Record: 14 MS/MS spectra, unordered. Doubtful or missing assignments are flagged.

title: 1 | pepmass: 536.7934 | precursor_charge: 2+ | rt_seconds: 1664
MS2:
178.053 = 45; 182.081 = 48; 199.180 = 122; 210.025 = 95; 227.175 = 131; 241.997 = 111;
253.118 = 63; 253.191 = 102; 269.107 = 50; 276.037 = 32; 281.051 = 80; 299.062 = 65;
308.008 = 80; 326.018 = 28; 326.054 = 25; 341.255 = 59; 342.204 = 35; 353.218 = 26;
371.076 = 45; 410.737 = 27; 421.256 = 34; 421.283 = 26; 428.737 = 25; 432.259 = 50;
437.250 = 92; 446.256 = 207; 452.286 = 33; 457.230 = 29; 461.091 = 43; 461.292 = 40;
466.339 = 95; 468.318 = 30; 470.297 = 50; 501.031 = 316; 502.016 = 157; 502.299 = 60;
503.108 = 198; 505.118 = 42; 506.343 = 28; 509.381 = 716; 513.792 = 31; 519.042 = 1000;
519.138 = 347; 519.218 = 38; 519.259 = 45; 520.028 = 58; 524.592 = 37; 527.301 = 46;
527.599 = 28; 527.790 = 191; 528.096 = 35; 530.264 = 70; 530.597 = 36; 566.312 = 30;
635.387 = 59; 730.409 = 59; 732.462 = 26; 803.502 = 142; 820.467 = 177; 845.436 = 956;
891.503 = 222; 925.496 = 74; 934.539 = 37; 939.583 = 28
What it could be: {"IHGLITGQAY": "25%", "IHGLLTGQAY": "25%"}
Mass alone cannot separate the I and L versions.
Peaks accounted for, taking the likeliest candidate: b9 891.503, b9(2+) 446.256, precursor-18(2+) 527.790, b8 820.467, b9-18(2+) 437.250, y2 253.118, b6 635.387, y1 182.081, b4 421.256, b8(2+) 410.737

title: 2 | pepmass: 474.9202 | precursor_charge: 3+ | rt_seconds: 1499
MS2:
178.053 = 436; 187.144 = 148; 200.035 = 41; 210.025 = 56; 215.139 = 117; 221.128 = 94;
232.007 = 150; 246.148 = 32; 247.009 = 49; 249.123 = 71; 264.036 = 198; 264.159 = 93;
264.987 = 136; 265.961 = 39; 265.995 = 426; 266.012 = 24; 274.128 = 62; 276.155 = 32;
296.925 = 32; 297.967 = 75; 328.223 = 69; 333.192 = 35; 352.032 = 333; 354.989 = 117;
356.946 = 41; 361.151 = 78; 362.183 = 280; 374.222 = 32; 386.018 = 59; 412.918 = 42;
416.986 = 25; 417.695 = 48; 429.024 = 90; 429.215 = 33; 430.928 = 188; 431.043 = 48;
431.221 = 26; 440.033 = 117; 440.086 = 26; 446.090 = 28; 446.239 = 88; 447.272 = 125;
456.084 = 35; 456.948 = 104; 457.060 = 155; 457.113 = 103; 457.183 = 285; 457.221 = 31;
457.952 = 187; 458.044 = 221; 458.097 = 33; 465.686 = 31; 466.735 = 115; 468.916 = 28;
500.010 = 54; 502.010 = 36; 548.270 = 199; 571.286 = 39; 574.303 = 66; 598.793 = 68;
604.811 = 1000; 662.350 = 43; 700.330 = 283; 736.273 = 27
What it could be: no confident match

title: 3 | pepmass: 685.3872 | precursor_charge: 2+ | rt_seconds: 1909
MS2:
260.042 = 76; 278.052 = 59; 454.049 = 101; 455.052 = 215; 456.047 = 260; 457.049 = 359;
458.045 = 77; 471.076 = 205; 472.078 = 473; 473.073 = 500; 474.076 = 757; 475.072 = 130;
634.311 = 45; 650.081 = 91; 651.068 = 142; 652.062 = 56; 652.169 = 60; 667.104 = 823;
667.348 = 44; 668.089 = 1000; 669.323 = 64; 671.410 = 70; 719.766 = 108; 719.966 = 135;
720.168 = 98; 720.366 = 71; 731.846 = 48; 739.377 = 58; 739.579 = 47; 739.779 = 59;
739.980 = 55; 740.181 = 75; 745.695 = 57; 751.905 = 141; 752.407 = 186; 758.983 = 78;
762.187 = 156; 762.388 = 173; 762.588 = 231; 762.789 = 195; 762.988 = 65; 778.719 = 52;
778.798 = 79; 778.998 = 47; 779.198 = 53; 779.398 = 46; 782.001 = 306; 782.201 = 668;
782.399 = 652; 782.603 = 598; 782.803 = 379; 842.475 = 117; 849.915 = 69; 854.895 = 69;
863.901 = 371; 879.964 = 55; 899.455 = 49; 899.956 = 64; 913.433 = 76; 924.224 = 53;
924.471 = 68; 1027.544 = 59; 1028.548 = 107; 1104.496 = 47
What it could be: {"LSDLVGNPSLLNK": "50%"}
Peaks accounted for: y8 842.475, y6 671.410, b8-17 779.398

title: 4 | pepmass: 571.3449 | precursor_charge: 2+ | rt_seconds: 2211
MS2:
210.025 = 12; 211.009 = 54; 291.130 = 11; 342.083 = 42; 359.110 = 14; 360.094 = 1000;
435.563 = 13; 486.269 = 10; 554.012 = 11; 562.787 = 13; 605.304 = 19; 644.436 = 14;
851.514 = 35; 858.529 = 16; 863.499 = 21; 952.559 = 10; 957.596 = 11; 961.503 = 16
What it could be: {"PSVDVITGIIK": "80%", "PSVDVITGLIK": "5%"}
Mass alone cannot separate the I and L versions.
Peaks accounted for, taking the likeliest candidate: y8 858.529, y6 644.436, y9 957.596

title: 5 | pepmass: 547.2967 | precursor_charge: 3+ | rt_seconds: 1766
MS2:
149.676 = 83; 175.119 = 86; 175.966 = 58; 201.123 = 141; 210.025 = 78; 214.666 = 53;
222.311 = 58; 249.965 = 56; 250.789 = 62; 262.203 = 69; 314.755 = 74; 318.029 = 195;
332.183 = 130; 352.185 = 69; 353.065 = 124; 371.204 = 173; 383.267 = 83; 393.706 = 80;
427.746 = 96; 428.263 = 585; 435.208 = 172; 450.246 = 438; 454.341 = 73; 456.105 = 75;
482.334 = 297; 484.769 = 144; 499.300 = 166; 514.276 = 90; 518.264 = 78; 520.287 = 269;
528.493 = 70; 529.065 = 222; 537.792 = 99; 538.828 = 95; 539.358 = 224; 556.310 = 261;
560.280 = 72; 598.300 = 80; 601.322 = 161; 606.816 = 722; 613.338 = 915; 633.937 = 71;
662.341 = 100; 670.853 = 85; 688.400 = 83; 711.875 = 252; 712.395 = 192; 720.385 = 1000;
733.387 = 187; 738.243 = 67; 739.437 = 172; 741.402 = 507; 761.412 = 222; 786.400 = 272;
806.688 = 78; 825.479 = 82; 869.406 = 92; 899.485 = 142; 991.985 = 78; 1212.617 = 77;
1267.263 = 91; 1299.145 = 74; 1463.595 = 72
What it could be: {"TVVSDVANIQNAPGVR": "99%"}
Peaks accounted for: y14(2+) 720.385, y6 613.338, y4 428.263, y7 741.402, b8 786.400, y10(2+) 520.287, y14-17(2+) 711.875, y15-17(2+) 761.412, y7(2+) 371.204, y5 499.300, b6 601.322, y9(2+) 484.769, b9 899.485, b2 201.123, y13-17(2+) 662.341, y8(2+) 427.746, y1 175.119, y13(2+) 670.853, b12 1212.617

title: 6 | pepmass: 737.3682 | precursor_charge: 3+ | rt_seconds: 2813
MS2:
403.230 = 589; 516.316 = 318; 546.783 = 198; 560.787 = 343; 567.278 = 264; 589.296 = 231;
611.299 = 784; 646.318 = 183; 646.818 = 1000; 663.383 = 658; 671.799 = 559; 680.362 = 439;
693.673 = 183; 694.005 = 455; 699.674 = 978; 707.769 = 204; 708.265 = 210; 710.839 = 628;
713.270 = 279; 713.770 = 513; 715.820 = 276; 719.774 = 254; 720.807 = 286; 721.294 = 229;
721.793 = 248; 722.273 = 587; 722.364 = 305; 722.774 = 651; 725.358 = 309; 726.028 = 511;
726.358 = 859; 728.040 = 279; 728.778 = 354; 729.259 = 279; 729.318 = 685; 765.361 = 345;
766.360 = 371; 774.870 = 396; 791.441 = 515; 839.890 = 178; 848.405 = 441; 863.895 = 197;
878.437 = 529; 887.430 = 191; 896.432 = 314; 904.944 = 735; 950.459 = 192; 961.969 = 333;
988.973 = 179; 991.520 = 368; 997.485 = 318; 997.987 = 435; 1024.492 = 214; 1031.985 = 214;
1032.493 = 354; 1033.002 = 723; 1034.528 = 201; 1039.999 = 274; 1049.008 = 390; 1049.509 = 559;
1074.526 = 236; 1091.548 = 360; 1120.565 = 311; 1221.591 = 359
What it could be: {"AELTNAMIDEDLNVLQEYK isolated at M+1": "60%"}
Peaks accounted for: y5 680.362, y4 567.278

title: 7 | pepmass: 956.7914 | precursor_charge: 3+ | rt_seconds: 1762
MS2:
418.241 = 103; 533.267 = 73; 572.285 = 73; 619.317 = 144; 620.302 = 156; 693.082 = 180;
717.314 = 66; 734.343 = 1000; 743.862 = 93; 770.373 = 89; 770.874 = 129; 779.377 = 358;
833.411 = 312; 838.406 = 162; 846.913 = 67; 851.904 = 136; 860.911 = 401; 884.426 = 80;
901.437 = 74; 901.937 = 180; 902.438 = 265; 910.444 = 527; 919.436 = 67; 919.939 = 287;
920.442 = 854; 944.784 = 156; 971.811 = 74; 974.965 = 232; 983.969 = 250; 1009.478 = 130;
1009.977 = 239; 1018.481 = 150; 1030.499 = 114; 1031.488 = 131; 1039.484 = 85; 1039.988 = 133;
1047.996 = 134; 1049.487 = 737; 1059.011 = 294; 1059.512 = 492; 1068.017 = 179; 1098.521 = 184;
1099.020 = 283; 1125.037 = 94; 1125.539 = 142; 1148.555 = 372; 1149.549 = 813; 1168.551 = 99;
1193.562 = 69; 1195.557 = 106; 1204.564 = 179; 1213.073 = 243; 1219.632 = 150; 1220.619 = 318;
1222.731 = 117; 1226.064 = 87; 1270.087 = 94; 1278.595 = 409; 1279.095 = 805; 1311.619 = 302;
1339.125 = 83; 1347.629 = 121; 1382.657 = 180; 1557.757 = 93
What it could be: {"AGAIMQTTQGAYGHVAYVESVNSN(+0.98)GSVR": "98%"}
Peaks accounted for: y7 734.343, y9 920.442, y24(2+)+i 1279.095, y10 1049.487, b18(2+) 910.444, b21-17(2+) 1059.512, y24(2+) 1278.595, b17(2+) 860.911, y11 1148.555, b16(2+) 779.377, y8 833.411, y12 1311.619, b21-18(2+) 1059.011, y17(2+) 919.939, y21(2+)+i 1099.020, b9 902.438, y19(2+) 983.969, y23(2+) 1213.073, b20-17(2+) 1009.977, b19(2+) 974.965, y21(2+) 1098.521, b18-17(2+) 901.937, y13 1382.657, y23-17(2+) 1204.564, b21(2+) 1068.017, y16(2+) 838.406, y6 620.302, b20(2+) 1018.481, b22(2+)+i 1125.539, b17-18(2+) 851.904, y20(2+) 1047.996, y20-17(2+)+i 1039.988, b20-18(2+) 1009.478, b16-18(2+)+i 770.874, b27(2+) 1347.629, b11 1030.499, y4 418.241, b23(2+) 1168.551, y24-17(2+) 1270.087, b22(2+) 1125.037, b15(2+) 743.862, b16 1557.757, b16-18(2+) 770.373, b24(2+) 1226.064, y20-17(2+) 1039.484, b27-17(2+) 1339.125, b9-18 884.426, b18-18(2+) 901.437, b6 572.285, y5 533.267, b12 1193.562, y7-17 717.314

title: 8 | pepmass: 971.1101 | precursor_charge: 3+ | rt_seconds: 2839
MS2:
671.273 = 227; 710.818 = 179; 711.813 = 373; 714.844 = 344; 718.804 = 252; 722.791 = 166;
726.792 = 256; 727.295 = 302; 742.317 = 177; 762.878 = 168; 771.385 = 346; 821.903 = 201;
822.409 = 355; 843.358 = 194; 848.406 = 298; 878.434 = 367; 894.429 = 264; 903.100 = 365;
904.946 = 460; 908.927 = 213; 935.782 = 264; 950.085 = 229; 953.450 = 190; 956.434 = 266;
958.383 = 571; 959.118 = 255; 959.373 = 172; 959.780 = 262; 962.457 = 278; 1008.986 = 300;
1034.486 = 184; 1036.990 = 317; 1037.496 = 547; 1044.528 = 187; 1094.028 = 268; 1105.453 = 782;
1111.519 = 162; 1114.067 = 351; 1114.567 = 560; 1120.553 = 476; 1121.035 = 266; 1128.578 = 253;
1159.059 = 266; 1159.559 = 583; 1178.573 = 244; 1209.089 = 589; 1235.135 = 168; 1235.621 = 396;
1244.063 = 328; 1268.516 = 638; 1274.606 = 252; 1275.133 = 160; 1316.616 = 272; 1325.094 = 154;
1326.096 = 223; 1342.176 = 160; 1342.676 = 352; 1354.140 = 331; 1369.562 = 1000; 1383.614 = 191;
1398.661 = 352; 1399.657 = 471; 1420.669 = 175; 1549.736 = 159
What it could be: {"KAEQIIDC(+57.02)AVENGITYFDTADMYDK isolated at M+1": "45%", "KAEQILDC(+57.02)AVENGITYFDTADMYDK isolated at M+1": "45%"}
Mass alone cannot separate the I and L versions.
Peaks accounted for, taking the likeliest candidate: y11 1369.562, y9 1105.453, y10 1268.516, y8 958.383, b15(2+)+i 822.409, b14(2+) 771.385, b13(2+) 714.844, b16-18(2+) 894.429, b10 1128.578, y5 671.273, b15(2+) 821.903, y7 843.358, b18(2+) 1034.486, y6 742.317, b14-17(2+) 762.878, b20-18(2+) 1111.519, b23(2+) 1325.094

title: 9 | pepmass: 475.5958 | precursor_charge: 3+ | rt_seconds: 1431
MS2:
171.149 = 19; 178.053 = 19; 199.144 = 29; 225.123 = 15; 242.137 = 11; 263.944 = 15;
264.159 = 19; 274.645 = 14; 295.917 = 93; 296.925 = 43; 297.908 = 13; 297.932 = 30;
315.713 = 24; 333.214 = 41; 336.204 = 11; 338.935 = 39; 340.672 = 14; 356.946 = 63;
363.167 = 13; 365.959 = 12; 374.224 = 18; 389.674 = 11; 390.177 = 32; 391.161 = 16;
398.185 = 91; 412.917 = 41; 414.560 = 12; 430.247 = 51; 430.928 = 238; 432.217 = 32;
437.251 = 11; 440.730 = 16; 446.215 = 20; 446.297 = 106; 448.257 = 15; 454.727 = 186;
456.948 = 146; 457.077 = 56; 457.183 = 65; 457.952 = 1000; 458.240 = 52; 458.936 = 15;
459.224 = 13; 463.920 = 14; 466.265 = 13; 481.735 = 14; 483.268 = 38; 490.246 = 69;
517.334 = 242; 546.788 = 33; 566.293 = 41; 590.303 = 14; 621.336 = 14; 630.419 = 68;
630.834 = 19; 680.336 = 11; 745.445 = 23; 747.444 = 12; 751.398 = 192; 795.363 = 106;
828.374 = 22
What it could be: {"HVVTENDLAISVK": "99%"}
Peaks accounted for: y5 517.334, b8(2+) 454.727, b7 795.363, y4 446.297, b7(2+) 398.185, b9(2+) 490.246, y6 630.419, y8(2+) 430.247, y3 333.214, b5 566.293, b10(2+) 546.788, y6(2+) 315.713, y7 745.445, b8-17(2+) 446.215, b12-18(2+) 630.834, b9-17(2+) 481.735, b5-18(2+) 274.645, b11(2+) 590.303, b6(2+) 340.672, b6 680.336, b4 437.251, b3 336.204, b7-17(2+) 389.674

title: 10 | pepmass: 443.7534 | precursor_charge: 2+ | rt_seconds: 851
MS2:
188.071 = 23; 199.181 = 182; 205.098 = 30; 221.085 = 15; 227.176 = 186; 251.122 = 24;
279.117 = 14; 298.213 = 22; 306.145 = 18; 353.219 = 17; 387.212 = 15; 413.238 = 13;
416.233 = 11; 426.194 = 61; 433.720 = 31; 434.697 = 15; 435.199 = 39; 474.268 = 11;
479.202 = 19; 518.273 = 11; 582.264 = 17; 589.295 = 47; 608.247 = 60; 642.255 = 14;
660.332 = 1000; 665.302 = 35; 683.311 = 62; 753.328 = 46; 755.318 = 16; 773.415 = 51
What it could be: {"ILADNNVK": "98%"}
Peaks accounted for: y6 660.332, b2 227.176, a2 199.181, y7 773.415, y5 589.295, b3 298.213, y7(2+) 387.212, b4 413.238, y4 474.268

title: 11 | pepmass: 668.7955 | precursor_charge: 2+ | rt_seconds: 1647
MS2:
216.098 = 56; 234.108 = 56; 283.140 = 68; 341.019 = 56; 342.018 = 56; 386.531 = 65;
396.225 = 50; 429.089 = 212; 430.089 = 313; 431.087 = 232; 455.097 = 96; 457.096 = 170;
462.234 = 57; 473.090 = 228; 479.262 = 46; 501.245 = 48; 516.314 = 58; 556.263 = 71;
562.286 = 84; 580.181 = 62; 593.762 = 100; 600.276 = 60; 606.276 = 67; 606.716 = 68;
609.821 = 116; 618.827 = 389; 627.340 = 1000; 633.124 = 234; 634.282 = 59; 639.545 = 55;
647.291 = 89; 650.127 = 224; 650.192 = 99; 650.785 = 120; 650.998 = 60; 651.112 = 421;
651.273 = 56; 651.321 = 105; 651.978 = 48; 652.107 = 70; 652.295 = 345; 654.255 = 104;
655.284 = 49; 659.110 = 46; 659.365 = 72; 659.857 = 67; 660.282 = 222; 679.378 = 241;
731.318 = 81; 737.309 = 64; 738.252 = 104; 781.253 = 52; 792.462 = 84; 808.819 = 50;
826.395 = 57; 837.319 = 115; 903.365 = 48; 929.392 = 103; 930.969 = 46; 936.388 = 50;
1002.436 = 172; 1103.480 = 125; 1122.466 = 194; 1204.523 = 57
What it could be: {"FHTDVMGDVTTN": "85%"}
Peaks accounted for: precursor-17(2+) 660.282, b9 1002.436, b10 1103.480, b11-18(2+) 593.762, b6 731.318, y6 606.276, y7 737.309, b5 600.276, b11 1204.523, y2 234.108, y2-18 216.098, b8 903.365

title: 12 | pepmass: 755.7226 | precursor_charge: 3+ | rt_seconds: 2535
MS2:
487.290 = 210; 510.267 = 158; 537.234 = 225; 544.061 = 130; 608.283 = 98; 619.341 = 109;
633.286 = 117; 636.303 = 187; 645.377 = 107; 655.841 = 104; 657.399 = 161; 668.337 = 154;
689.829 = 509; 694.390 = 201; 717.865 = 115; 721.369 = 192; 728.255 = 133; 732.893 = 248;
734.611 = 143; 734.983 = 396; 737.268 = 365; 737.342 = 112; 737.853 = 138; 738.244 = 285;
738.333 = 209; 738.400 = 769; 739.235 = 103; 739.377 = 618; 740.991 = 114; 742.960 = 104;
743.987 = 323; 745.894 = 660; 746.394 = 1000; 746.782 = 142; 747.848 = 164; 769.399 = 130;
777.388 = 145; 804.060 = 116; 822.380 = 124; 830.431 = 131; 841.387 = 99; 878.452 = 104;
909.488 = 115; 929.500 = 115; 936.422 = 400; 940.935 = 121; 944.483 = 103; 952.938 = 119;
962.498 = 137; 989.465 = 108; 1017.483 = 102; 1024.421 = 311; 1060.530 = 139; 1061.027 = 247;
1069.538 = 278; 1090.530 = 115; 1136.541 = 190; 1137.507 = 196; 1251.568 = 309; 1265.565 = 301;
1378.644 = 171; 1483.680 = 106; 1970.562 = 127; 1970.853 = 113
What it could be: {"EPYDVLIVGGGPASGSAAIYTAR isolated at M+1": "40%"}
Peaks accounted for: y6 694.390, y4 510.267, y15(2+) 668.337, b7 830.431, b8 929.500, y16(2+) 717.865, y9 909.488

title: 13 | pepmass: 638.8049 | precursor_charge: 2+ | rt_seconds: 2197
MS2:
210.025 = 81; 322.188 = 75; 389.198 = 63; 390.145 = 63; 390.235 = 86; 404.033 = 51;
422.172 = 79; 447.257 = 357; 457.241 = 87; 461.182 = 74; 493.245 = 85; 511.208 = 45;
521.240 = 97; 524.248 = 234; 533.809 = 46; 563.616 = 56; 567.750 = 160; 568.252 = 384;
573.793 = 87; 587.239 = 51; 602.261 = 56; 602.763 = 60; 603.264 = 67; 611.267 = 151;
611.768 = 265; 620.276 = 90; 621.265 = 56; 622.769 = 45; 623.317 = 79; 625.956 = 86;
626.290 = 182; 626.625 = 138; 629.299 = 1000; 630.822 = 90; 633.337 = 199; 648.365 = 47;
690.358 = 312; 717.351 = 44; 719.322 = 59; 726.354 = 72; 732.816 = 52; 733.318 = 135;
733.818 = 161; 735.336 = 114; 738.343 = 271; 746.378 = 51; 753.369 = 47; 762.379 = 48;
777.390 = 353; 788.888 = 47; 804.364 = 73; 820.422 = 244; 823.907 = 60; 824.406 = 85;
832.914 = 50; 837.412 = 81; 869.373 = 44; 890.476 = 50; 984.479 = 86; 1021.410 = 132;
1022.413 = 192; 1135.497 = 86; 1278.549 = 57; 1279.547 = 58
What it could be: {"QYFVDVSDFR isolated at M+1": "99%"}
Peaks accounted for: precursor-18(2+) 629.299, y6 738.343, y4 524.248, b6-17 735.336, b4-17 521.240, y8 984.479, y7 837.412, y5 623.317, b3-17 422.172, y2 322.188

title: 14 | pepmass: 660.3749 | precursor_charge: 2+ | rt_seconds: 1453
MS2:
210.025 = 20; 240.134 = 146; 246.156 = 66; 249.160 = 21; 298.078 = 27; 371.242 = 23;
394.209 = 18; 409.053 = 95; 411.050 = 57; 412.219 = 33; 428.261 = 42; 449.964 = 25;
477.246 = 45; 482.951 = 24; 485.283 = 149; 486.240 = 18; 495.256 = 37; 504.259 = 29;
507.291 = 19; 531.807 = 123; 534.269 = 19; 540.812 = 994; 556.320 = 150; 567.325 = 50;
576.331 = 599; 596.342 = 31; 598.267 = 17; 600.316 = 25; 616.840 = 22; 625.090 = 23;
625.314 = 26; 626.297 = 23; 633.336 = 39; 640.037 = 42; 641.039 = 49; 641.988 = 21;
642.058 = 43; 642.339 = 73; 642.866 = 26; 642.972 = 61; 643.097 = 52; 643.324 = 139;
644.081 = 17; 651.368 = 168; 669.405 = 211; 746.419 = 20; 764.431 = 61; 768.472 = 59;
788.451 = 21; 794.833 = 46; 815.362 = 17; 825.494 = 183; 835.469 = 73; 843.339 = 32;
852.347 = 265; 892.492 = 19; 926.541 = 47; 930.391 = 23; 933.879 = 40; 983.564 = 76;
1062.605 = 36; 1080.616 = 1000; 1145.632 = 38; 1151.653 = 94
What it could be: {"PAAPGTGVIAGGPVR": "99%"}
Peaks accounted for: y12 1080.616, y12(2+) 540.812, y13(2+) 576.331, y7 669.405, y9 825.494, precursor-18(2+) 651.368, y6 556.320, y5 485.283, b3 240.134, y12-18(2+) 531.807, y13 1151.653, y11 983.564, b10 835.469, b9 764.431, y8 768.472, y13-18(2+) 567.325, y10 926.541, b6-18 477.246, y4 428.261, b8-18 633.336, b14 1145.632, b6 495.256, y12-18 1062.605, int(PGTGV) 412.219, y3 371.242, b9-18 746.419, b7-18 534.269, b11 892.492, b5 394.209

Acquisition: Organism of origin: Staphylococcus aureus. Activity-based protein profiling was used to find active retaining glycosidases in methicillin-resistant Staphylococcus aureus as possible drug targets. Live USA300 JE2 cells were labelled with a cocktail of three biotinylated glycosidase probes or with DMSO vehicle, in three biological replicates, and the probe-bound proteins were enriched on streptavidin and identified by LC-MS/MS. Candidate enzymes were then tested by CRISPRi silencing for growth, biofilm formation and virulence. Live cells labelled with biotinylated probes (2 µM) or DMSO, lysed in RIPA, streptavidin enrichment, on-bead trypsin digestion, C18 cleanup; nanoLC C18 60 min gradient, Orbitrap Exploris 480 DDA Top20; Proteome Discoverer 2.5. Experimental condition: strain: USA300 JE2; material: cells; medium: tryptic soy agar with 100 mM MgCl2; time: 24 h growth; extract: streptavidin enrichment of probe-labelled proteins. Protease used: trypsin. Fragmentation mode: CID.